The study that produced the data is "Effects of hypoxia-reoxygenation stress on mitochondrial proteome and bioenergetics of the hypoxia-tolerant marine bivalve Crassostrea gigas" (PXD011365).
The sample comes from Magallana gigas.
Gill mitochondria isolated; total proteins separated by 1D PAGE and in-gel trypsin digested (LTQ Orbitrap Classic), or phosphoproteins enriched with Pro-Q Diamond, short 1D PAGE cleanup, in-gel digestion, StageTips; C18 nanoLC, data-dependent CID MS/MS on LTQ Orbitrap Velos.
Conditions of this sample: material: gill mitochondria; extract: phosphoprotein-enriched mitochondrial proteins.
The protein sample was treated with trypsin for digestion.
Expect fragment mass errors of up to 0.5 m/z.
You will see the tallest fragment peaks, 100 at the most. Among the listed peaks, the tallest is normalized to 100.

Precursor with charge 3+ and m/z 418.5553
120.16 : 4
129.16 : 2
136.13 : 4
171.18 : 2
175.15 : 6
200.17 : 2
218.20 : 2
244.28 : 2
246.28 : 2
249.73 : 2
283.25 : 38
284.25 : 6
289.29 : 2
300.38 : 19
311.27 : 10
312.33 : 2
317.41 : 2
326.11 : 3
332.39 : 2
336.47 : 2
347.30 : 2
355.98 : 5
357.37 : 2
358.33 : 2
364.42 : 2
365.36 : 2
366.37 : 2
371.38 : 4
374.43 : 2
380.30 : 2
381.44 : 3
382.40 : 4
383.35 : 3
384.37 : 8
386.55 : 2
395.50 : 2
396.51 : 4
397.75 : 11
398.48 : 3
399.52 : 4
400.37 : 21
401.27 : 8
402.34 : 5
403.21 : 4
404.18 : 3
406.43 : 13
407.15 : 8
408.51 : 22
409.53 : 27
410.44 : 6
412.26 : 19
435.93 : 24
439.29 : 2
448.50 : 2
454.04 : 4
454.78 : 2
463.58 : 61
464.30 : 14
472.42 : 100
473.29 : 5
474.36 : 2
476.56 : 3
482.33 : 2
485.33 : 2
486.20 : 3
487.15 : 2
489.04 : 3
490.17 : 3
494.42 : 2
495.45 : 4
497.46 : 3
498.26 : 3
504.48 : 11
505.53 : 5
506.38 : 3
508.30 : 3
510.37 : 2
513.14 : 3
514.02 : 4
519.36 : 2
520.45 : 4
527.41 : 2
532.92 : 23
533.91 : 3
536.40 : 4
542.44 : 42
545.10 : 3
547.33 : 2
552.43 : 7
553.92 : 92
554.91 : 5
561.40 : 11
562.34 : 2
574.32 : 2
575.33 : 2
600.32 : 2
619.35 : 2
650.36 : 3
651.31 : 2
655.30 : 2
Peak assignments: y8++ = 472.42, y9++ = 553.92, a2 = 283.25, y7++ = 408.51, y5++ = 300.38, b2 = 311.27, immonium Y = 136.13, y4 = 486.20, b5 = 655.30, b3 = 439.29
Interpretation: FYQSEIKNPK, probability 0.98
PTMs: none
Elemental formula: C58H88N14O17
Precursor error: -0.9 ppm
Bonds covered: 5 of 9
Residues the ladder does not order: S4-E5, K7-K10